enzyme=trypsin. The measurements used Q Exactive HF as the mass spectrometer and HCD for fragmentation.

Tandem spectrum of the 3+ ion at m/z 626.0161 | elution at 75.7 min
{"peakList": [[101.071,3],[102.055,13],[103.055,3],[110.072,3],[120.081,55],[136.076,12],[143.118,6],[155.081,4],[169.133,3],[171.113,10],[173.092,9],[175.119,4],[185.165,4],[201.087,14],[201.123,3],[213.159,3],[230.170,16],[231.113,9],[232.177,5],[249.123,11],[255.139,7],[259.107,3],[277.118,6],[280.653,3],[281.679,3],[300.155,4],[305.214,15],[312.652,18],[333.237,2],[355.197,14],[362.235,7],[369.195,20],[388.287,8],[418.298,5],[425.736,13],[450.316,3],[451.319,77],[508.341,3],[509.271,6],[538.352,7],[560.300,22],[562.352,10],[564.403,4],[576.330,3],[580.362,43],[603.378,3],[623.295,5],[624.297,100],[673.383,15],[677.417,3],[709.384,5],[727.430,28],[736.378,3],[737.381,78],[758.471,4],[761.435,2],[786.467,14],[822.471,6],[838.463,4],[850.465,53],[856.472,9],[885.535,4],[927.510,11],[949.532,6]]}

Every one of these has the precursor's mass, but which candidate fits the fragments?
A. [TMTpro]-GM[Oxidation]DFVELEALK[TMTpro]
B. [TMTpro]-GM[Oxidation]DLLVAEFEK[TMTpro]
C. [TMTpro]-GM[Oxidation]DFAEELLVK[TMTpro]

B - [TMTpro]-GM[Oxidation]DLLVAEFEK[TMTpro].

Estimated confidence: 99%
Fragment annotation: Imm-E at 102.055, Imm-F at 120.081, int(VA-CO) at 143.118, int(VA) at 171.113, int(AE-CO) at 173.092, int(LV-CO) at 185.165, int(AE) at 201.087, int(LV) at 213.159, int(EF-CO) at 249.123, int(EF-H2O) at 259.107, int(EF) at 277.118, y2-H2O(2+) at 281.679, int(VAE) at 300.155, cleaved tag at 305.214, b1 at 362.235, y1 at 451.319, b2 at 509.271, b3-CH4SO at 560.300, y2-H2O at 562.352, y2 at 580.362, b3 at 624.297, b4-CH4SO at 673.383, a4 at 709.384, y3 at 727.430, b4 at 737.381, b5-CH4SO at 786.467, a5 at 822.471, y4-H2O at 838.463, b5 at 850.465, y4 at 856.472, b6-CH4SO at 885.535, y5 at 927.510, b6 at 949.532